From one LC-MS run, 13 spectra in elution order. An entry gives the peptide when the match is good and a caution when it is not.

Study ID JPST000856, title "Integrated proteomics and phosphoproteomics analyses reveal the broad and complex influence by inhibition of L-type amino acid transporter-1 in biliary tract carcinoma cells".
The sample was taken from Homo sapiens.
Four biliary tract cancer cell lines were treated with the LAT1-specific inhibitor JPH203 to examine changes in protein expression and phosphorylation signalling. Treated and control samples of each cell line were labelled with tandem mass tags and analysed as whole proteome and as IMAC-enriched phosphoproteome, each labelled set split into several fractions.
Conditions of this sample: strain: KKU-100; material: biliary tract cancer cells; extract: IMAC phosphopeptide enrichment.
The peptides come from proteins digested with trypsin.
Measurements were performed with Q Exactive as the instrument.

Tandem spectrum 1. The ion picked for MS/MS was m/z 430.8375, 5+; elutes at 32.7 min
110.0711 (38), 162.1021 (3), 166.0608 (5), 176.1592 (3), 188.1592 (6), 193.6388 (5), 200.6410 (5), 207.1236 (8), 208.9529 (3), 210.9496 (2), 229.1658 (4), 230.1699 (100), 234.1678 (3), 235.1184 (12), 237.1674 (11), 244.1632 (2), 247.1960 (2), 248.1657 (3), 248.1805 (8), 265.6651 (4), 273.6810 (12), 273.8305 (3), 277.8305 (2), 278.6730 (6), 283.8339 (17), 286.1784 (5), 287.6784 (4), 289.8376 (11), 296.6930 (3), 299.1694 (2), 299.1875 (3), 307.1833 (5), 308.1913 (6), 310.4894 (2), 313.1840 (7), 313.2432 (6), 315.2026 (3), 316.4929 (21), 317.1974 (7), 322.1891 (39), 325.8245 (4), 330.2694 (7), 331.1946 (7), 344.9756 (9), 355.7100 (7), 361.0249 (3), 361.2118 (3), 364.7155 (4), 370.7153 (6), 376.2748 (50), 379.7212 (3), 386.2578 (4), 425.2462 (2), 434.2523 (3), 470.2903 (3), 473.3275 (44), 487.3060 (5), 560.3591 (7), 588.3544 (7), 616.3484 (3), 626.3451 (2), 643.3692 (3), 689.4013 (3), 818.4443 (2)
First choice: [TMT6plex]-RTSS[Phospho]PHK[TMT6plex]EESPK[TMT6plex]
Confidence: 0.75
Lower-ranked matches: [TMT6plex]-RTS[Phospho]SPHK[TMT6plex]EESPK[TMT6plex] - 0.20
These differ only in where the modification sits.
Peak identities, taking the likeliest candidate: 376.2748 y1; 473.3275 y2; 237.1674 y2++; 560.3591 y3; 689.4013 y4; 818.4443 y5; 588.3544 y6++; 193.6388 b1++; 244.1632 b2++; 287.6784 b3++; 325.8245 b6+++; 470.2903 b2-NH3; 278.6730 b3-H2O++; 643.3692 b4-H3PO4; 322.1891 b4-H3PO4++; 370.7153 b5-H3PO4++; 207.1236 int(PH-CO); 235.1184 int(PH); 487.3060 int(K[TMT6plex]E); 616.3484 int(K[TMT6plex]EE); 110.0711 imm H; 230.1699 intact tag

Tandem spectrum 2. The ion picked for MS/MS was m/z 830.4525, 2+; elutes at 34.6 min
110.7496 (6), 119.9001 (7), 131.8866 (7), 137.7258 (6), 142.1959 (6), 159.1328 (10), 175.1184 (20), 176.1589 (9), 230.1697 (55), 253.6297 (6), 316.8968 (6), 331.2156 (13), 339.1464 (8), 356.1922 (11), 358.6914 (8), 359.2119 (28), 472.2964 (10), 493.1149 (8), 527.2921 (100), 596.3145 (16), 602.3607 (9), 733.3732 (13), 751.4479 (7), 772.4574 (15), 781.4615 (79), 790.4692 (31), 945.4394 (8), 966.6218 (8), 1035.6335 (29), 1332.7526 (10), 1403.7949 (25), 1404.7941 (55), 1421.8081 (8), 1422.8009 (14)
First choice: [TMT6plex]-EIK[TMT6plex]HS[Phospho]PGPTR
Confidence: 0.99
Lower-ranked matches: -
Modifications: a TMT 6/10/11-plex tag on the N-terminus, a TMT 6/10/11-plex tag on K3 and phosphorylation on S5 | Molecular formula: C64[13C]8H121N18[15N]2O22P | Theoretical neutral mass: 1658.8911 Da | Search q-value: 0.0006
Peak identities: 175.1184 y1; 527.2921 y5; 359.2119 b1; 472.2964 b2; 356.1922 y3-NH3; 596.3145 y6-H3PO4; 733.3732 y7-H3PO4; 602.3607 y9-H3PO4++; 1035.6335 b5-H3PO4; 331.2156 a1; 781.4615 p-H3PO4++; 230.1697 intact tag

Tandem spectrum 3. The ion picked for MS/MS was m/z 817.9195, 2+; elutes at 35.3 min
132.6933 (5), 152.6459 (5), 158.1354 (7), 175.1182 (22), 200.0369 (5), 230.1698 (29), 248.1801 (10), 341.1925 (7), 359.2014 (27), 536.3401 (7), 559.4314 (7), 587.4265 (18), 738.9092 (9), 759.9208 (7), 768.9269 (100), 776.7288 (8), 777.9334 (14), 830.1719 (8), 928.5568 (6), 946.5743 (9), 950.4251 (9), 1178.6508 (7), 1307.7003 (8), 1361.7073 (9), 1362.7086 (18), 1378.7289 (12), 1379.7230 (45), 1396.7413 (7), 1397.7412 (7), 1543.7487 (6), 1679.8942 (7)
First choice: [TMT6plex]-K[TMT6plex]SGQSYS[Phospho]PSR
Confidence: 0.85
Lower-ranked matches: -
Modifications: a TMT 6/10/11-plex tag on the N-terminus, a TMT 6/10/11-plex tag on K1 and phosphorylation on S7 | Molecular formula: C61[13C]8H114N17[15N]2O24P | Theoretical neutral mass: 1633.8231 Da
Peak identities: 175.1182 y1; 359.2014 y3; 587.4265 b1; 946.5743 b5; 341.1925 y3-H2O; 950.4251 y9-H3PO4; 928.5568 b5-H2O; 1178.6508 b7-H3PO4; 559.4314 a1; 768.9269 p-H3PO4++; 230.1698 intact tag

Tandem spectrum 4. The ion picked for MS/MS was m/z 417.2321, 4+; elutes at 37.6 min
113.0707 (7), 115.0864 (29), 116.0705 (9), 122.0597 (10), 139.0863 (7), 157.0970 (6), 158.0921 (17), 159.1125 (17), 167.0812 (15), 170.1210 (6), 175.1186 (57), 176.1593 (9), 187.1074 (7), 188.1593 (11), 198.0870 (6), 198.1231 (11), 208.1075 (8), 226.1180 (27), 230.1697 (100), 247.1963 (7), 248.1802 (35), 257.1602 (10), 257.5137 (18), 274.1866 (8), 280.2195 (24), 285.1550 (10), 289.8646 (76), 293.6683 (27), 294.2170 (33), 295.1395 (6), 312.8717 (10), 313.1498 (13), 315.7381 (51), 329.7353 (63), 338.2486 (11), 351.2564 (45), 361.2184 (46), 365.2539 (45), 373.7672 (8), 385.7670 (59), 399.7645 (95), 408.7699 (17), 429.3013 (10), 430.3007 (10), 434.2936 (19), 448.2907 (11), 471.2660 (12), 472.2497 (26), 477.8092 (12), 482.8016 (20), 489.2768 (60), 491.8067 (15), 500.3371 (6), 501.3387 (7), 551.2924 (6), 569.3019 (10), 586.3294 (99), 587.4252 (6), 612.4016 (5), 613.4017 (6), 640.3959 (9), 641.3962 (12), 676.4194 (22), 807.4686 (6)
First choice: [TMT6plex]-K[TMT6plex]AAS[Phospho]PSPQSVR
Confidence: 0.85
Lower-ranked matches: [TMT6plex]-K[TMT6plex]AASPS[Phospho]PQSVR - 0.15
These differ only in where the modification sits.
Modifications: a TMT 6/10/11-plex tag on the N-terminus, a TMT 6/10/11-plex tag on K1 and phosphorylation on S4 | Molecular formula: C63[13C]8H123N18[15N]2O23P | Theoretical neutral mass: 1664.9017 Da
Peak identities, taking the likeliest candidate: 175.1186 y1; 274.1866 y2; 361.2184 y3; 489.2768 y4; 586.3294 y5; 293.6683 y5++; 587.4252 b1; 294.2170 b1++; 329.7353 b2++; 365.2539 b3++; 158.0921 y1-NH3; 257.1602 y2-NH3; 471.2660 y4-H2O; 472.2497 y4-NH3; 569.3019 y5-NH3; 285.1550 y5-NH3++; 399.7645 b4-H3PO4++; 448.2907 b5-H3PO4++; 491.8067 b6-H3PO4++; 159.1125 int(SV-CO); 187.1074 int(SV); 198.1231 int(PQ-CO); 226.1180 int(PQ); 295.1395 int(SPQ-H2O); 313.1498 int(SPQ); 230.1697 intact tag

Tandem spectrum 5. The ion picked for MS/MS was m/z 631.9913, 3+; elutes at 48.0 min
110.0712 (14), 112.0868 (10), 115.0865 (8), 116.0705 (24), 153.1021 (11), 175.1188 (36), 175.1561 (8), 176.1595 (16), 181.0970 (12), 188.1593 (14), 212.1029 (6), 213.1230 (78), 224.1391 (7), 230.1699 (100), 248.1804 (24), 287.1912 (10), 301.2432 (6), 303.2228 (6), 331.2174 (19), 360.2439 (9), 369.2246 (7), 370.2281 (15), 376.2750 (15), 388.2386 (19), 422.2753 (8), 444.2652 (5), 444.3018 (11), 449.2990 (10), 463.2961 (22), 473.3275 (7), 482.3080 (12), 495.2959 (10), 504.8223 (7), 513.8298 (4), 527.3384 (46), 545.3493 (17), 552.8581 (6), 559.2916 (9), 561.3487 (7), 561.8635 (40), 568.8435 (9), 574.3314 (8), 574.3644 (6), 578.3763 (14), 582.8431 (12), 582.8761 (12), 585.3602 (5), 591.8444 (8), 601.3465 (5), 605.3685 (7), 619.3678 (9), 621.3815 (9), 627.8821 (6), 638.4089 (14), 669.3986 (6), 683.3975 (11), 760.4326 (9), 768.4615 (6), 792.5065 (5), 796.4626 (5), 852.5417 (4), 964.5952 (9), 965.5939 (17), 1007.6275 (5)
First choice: [TMT6plex]-GTPM[Oxidation]K[TMT6plex]PNTQAT[Phospho]PP
Confidence: 0.85
Lower-ranked matches: [TMT6plex]-GTPM[Oxidation]K[TMT6plex]PNT[Phospho]QATPP - 0.15
These differ only in where the modification sits.
Modifications: a TMT 6/10/11-plex tag on the N-terminus, oxidation on M4, a TMT 6/10/11-plex tag on K5 and phosphorylation on T11 | Molecular formula: C73[13C]8H135N18[15N]2O27PS | Theoretical neutral mass: 1892.9473 Da | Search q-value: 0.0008
Peak identities, taking the likeliest candidate: 116.0705 y1; 213.1230 y2; 287.1912 b1; 388.2386 b2; 495.2959 b5++; 370.2281 b2-H2O; 360.2439 a2; 230.1699 intact tag

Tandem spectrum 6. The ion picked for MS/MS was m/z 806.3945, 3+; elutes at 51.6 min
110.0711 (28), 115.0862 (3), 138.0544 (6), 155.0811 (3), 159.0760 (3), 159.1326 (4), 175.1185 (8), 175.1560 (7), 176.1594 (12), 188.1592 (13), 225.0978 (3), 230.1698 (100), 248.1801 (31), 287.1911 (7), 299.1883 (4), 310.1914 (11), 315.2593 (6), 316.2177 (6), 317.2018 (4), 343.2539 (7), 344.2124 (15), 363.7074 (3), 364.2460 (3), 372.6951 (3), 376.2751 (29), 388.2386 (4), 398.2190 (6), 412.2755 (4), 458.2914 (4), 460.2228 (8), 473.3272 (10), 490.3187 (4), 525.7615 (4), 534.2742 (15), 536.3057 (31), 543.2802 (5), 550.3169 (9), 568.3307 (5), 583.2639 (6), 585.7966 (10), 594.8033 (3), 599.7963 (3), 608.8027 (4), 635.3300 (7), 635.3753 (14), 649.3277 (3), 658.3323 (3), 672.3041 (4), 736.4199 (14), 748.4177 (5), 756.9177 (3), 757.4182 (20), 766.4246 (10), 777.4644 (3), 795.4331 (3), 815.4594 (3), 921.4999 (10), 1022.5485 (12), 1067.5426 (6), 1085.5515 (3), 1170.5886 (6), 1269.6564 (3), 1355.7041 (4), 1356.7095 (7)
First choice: [TMT6plex]-NPRES[Phospho]TGNMVTGQTVC[Carbamidomethyl]K[TMT6plex]
Confidence: 0.95
Lower-ranked matches: -
Modifications: a TMT 6/10/11-plex tag on the N-terminus, phosphorylation on S5, carbamidomethylation on C16 and a TMT 6/10/11-plex tag on K17 | Molecular formula: C90[13C]8H168N27[15N]2O35PS2 | Theoretical neutral mass: 2416.1646 Da
Peak identities: 376.2751 y1; 536.3057 y2; 635.3753 y3; 736.4199 y4; 921.4999 y6; 1022.5485 y7; 344.2124 b1; 299.1883 b3++; 363.7074 b4++; 583.2639 b8++; 795.4331 b5-H3PO4; 398.2190 b5-H3PO4++; 1067.5426 b8-H3PO4; 534.2742 b8-H3PO4++; 599.7963 b9-H3PO4++; 649.3277 b10-H3PO4++; 316.2177 a1; 230.1698 intact tag

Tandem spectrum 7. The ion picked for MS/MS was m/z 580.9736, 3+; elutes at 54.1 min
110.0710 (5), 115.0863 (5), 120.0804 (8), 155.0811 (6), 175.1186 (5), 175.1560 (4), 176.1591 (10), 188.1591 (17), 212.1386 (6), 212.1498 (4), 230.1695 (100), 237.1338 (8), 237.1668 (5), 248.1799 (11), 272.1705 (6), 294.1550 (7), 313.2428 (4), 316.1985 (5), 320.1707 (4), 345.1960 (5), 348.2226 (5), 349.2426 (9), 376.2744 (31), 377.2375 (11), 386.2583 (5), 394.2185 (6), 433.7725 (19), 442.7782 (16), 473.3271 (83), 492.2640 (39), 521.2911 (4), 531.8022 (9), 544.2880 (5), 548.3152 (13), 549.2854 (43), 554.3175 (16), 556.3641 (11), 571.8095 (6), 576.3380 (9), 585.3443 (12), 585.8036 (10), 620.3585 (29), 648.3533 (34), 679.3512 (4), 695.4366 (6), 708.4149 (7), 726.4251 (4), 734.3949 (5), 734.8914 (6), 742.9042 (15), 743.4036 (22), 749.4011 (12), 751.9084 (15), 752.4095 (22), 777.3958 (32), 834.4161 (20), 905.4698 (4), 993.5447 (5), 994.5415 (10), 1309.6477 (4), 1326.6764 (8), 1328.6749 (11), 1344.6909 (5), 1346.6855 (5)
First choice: [TMT6plex]-FDGVEGPRT[Phospho]PK[TMT6plex]
Confidence: 0.99
Lower-ranked matches: -
Modifications: a TMT 6/10/11-plex tag on the N-terminus, phosphorylation on T9 and a TMT 6/10/11-plex tag on K11 | Molecular formula: C69[13C]8H124N17[15N]2O24P | Theoretical neutral mass: 1739.9013 Da | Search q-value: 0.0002
Peak identities: 376.2744 y1; 473.3271 y2; 237.1668 y2++; 377.2375 b1; 492.2640 b2; 549.2854 b3; 648.3533 b4; 777.3958 b5; 834.4161 b6; 544.2880 b8++; 556.3641 y3-H3PO4; 433.7725 y6-H3PO4++; 576.3380 y9-H3PO4++; 585.8036 b9-H3PO4++; 349.2426 a1; 521.2911 a3; 620.3585 a4; 749.4011 a5; 548.3152 p-H3PO4+++; 155.0811 int(GP); 120.0804 imm F; 230.1695 intact tag

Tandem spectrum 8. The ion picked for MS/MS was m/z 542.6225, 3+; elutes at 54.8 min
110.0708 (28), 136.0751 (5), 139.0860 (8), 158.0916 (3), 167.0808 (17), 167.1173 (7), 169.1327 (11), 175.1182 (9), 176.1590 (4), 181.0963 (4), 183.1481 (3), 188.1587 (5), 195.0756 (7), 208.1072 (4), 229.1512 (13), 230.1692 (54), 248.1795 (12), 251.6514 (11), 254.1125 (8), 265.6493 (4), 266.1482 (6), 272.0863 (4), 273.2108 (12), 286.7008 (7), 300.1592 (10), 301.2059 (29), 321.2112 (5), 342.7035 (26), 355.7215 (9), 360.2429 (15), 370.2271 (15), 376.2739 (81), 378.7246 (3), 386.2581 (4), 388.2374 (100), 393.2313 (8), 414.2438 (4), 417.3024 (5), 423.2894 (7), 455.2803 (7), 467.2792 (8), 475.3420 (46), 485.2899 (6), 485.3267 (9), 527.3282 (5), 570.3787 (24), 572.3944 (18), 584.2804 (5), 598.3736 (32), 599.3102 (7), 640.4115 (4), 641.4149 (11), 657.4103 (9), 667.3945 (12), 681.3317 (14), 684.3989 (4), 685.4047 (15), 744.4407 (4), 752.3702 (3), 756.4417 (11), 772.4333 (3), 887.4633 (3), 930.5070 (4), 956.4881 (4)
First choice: [TMT6plex]-ASPLSSDS[Phospho]PVK[TMT6plex]
Confidence: 0.99
Lower-ranked matches: -
Modifications: a TMT 6/10/11-plex tag on the N-terminus, phosphorylation on S8 and a TMT 6/10/11-plex tag on K11 | Molecular formula: C62[13C]8H119N14[15N]2O25P | Theoretical neutral mass: 1624.8479 Da | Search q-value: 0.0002
Peak identities: 376.2739 y1; 475.3420 y2; 572.3944 y3; 286.7008 y3++; 301.2059 b1; 388.2374 b2; 485.2899 b3; 598.3736 b4; 685.4047 b5; 772.4333 b6; 887.4633 b7; 641.4149 y4-H3PO4; 321.2112 y4-H3PO4++; 756.4417 y5-H3PO4; 378.7246 y5-H3PO4++; 930.5070 y7-H3PO4; 370.2271 b2-H2O; 467.2792 b3-H2O; 667.3945 b5-H2O; 956.4881 b8-H3PO4; 273.2108 a1; 360.2429 a2; 570.3787 a4; 657.4103 a5; 744.4407 a6; 230.1692 intact tag

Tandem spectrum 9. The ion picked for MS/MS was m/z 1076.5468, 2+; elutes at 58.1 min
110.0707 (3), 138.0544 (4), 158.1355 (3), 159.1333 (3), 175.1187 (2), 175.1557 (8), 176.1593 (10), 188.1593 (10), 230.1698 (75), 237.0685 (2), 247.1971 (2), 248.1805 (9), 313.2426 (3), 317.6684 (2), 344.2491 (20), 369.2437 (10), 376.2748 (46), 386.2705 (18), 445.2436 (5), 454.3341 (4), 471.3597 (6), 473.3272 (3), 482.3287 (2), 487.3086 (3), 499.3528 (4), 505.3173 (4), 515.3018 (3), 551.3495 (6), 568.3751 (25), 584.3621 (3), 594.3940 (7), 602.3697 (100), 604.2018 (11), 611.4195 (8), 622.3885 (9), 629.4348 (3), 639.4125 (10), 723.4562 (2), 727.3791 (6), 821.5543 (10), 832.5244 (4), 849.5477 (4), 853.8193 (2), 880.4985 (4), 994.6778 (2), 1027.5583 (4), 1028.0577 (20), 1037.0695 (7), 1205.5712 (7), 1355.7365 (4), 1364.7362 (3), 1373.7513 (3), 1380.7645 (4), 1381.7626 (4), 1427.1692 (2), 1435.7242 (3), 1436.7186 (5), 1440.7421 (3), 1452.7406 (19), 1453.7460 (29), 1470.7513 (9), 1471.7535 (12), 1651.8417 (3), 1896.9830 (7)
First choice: [TMT6plex]-RLS[Phospho]APLPSSC[Carbamidomethyl]GDPEK[TMT6plex]
Confidence: 0.99
Lower-ranked matches: -
Modifications: a TMT 6/10/11-plex tag on the N-terminus, phosphorylation on S3, carbamidomethylation on C10 and a TMT 6/10/11-plex tag on K15 | Molecular formula: C83[13C]8H153N22[15N]2O31PS | Theoretical neutral mass: 2151.0801 Da | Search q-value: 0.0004
Peak identities: 376.2748 y1; 505.3173 y2; 602.3697 y3; 1205.5712 y9; 386.2705 b1; 499.3528 b2; 487.3086 y2-H2O; 584.3621 y3-H2O; 482.3287 b2-NH3; 568.3751 b3-H3PO4; 639.4125 b4-H3PO4; 849.5477 b6-H3PO4; 1452.7406 b12-H3PO4; 471.3597 a2; 1027.5583 p-H3PO4++; 604.2018 int(PSSC[Carbamidomethyl]GD); 230.1698 intact tag; 1453.7460 b12-H3PO4 M+1

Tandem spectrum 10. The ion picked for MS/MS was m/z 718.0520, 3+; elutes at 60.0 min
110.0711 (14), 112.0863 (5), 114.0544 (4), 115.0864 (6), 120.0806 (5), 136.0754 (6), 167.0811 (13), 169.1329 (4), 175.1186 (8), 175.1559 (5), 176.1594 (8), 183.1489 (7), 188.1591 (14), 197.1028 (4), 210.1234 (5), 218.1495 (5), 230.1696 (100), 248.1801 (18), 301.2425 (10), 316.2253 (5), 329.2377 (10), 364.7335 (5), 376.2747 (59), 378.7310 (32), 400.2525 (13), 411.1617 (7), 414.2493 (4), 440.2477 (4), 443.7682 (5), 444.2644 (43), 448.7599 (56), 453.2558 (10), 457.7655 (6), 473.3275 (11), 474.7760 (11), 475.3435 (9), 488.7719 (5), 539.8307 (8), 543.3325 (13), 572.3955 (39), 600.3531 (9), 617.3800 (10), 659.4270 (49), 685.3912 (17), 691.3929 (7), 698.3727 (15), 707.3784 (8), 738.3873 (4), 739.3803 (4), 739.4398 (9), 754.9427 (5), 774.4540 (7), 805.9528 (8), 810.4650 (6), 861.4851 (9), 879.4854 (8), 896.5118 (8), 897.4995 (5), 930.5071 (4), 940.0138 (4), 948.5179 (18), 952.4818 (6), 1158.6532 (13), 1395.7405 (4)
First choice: [TMT6plex]-VDVGRAS[Phospho]PLSSDSPVK[TMT6plex]
Confidence: 0.99
Lower-ranked matches: -
Modifications: a TMT 6/10/11-plex tag on the N-terminus, phosphorylation on S7 and a TMT 6/10/11-plex tag on K16 | Molecular formula: C84[13C]8H157N22[15N]2O32P | Theoretical neutral mass: 2151.1342 Da | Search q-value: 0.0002
Peak identities: 376.2747 y1; 475.3435 y2; 572.3955 y3; 659.4270 y4; 774.4540 y5; 861.4851 y6; 948.5179 y7; 1158.6532 y9; 329.2377 b1; 444.2644 b2; 543.3325 b3; 600.3531 b4; 378.7310 b5++; 414.2493 b6++; 930.5071 y7-H2O; 805.9528 y14-H3PO4++; 810.4650 b6-NH3; 896.5118 b7-H3PO4; 448.7599 b7-H3PO4++; 1395.7405 b12-H3PO4; 698.3727 b12-H3PO4++; 301.2425 a1; 685.3912 p-H3PO4+++; 112.0863 imm R-NH3; 230.1696 intact tag

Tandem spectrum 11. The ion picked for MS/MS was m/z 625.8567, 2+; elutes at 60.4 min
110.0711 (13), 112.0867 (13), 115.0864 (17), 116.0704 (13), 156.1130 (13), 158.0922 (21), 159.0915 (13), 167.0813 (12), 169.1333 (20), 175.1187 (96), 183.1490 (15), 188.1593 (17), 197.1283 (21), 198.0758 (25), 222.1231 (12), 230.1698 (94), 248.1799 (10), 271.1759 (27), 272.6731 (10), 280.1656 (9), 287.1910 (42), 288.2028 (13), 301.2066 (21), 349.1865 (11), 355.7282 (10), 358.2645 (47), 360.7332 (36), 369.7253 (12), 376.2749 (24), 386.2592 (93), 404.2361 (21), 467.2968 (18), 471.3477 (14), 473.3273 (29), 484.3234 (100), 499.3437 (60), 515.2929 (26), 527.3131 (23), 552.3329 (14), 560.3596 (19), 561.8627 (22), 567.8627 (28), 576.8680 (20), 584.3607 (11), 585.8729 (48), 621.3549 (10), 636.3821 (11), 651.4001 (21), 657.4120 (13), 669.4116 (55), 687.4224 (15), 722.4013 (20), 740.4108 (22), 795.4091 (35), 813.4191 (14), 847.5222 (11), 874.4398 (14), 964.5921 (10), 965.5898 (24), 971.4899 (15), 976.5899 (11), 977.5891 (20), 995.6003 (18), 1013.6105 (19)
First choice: [TMT6plex]-GVIST[Phospho]PVIR
Confidence: 0.90
Lower-ranked matches: [TMT6plex]-GVIS[Phospho]TPVIR - 0.10
These differ only in where the modification sits.
Modifications: a TMT 6/10/11-plex tag on the N-terminus and phosphorylation on T5 | Molecular formula: C50[13C]4H97N13[15N]O17P | Theoretical neutral mass: 1249.6998 Da
Peak identities, taking the likeliest candidate: 175.1187 y1; 288.2028 y2; 484.3234 y4; 287.1910 b1; 386.2592 b2; 499.3437 b3; 158.0922 y1-NH3; 271.1759 y2-NH3; 467.2968 y4-NH3; 669.4116 b5-H3PO4; 358.2645 a2; 471.3477 a3; 576.8680 p-H3PO4++; 112.0867 imm R-NH3; 230.1698 intact tag

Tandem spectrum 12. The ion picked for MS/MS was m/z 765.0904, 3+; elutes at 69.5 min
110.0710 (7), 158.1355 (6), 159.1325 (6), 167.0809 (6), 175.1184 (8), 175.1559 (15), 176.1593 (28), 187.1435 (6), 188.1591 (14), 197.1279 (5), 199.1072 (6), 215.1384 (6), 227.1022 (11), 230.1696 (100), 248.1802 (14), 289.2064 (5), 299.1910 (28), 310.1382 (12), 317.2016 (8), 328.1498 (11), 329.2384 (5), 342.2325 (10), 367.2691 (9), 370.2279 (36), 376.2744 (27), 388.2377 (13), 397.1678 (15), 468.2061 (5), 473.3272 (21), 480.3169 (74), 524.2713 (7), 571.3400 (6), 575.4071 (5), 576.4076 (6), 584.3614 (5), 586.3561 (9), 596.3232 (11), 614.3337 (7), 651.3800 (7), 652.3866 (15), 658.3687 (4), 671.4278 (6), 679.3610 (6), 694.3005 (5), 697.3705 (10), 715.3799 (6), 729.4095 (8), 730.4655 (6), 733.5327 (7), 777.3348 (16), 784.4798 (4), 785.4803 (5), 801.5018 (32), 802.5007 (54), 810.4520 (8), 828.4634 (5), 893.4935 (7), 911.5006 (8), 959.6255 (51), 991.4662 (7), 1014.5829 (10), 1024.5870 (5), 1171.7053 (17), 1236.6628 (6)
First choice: [TMT6plex]-S[Phospho]APETLTLPDPEK[TMT6plex]K[TMT6plex]
Confidence: 0.85
Lower-ranked matches: [TMT6plex]-SAPETLT[Phospho]LPDPEK[TMT6plex]K[TMT6plex] - 0.10
These differ only in where the modification sits.
Modifications: a TMT 6/10/11-plex tag on the N-terminus, phosphorylation on S1, a TMT 6/10/11-plex tag on K13 and a TMT 6/10/11-plex tag on K14 | Molecular formula: C91[13C]12H173N19[15N]3O33P | Theoretical neutral mass: 2292.2587 Da
Peak identities, taking the likeliest candidate: 376.2744 y1; 733.5327 y2; 367.2691 y2++; 959.6255 y4; 480.3169 y4++; 1171.7053 y6; 586.3561 y6++; 397.1678 b1; 468.2061 b2; 694.3005 b4; 370.2279 b2-H3PO4; 596.3232 b4-H3PO4; 697.3705 b5-H3PO4; 777.3348 b5-H2O; 810.4520 b6-H3PO4; 911.5006 b7-H3PO4; 991.4662 b7-H2O; 1024.5870 b8-H3PO4; 1236.6628 b10-H3PO4; 310.1382 int(PDP); 328.1498 int(PET); 584.3614 int(PEK[TMT6plex]); 230.1696 intact tag

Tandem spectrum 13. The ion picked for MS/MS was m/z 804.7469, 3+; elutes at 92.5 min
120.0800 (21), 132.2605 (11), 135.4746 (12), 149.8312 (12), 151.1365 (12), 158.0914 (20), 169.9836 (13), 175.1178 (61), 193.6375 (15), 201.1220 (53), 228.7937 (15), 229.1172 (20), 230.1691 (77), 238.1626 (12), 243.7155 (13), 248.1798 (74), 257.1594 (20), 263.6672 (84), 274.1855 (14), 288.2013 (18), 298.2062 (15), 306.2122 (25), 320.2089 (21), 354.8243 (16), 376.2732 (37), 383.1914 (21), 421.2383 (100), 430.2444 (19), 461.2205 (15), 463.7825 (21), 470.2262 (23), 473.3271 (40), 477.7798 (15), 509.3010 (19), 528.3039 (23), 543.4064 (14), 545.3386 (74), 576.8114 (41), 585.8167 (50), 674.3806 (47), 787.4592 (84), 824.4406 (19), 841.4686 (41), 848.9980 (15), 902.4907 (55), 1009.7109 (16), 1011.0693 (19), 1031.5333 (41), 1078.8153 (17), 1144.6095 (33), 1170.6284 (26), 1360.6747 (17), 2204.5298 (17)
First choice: [TMT6plex]-RAS[Phospho]LSDLTDLEDIEGLTVR
Confidence: 0.98
Lower-ranked matches: -
Modifications: a TMT 6/10/11-plex tag on the N-terminus and phosphorylation on S3 | Molecular formula: C96[13C]4H172N26[15N]O39P | Theoretical neutral mass: 2411.2148 Da | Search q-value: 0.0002
Peak identities: 175.1178 y1; 274.1855 y2; 545.3386 y5; 674.3806 y6; 787.4592 y7; 902.4907 y8; 1031.5333 y9; 1144.6095 y10; 1360.6747 y12; 193.6375 b1++; 470.2262 b6++; 158.0914 y1-NH3; 257.1594 y2-NH3; 528.3039 y5-NH3; 263.6672 b3-H3PO4++; 320.2089 b4-H3PO4++; 841.4686 b6-H3PO4; 421.2383 b6-H3PO4++; 461.2205 b6-H2O++; 477.7798 b7-H3PO4++; 1170.6284 b9-H3PO4; 585.8167 b9-H3PO4++; 201.1220 int(LS); 229.1172 int(DL); 230.1691 intact tag